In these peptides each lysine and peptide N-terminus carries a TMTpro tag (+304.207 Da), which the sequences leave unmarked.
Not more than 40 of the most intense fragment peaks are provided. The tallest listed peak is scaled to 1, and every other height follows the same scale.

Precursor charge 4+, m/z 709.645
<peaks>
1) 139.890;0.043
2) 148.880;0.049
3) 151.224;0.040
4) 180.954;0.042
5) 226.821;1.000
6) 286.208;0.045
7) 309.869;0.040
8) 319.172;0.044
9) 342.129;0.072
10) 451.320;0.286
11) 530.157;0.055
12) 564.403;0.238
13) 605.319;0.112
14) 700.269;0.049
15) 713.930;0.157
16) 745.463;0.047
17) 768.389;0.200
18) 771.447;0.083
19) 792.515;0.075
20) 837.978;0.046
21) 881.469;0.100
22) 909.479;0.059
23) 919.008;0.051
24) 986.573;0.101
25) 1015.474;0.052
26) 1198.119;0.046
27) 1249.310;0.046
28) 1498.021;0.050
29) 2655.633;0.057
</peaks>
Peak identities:
m/z 451.320: y1 +K
m/z 564.403: y2 +L
m/z 792.515: y4 +DL
m/z 605.319: b4
m/z 768.389: b5 +Y
m/z 881.469: b6 +L
m/z 713.930: b8++ +LK
m/z 771.447: b9++ +D
m/z 909.479: b11++ +M(ox)E
m/z 342.129: int. PED
Top candidate: GADGYLLKDM(ox)EPEDLLK, 99%
Modifications: oxidation on M10
Elemental formula: C108[13C]21H210N22[15N]6O39S
Monoisotopic mass: 2834.5557 Da
Intensity explained: 42%
Bond coverage: 9 of 16
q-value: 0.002
Measured neutral mass: 2834.551 Da

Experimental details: enzyme=trypsin. MS used: Orbitrap Fusion Lumos.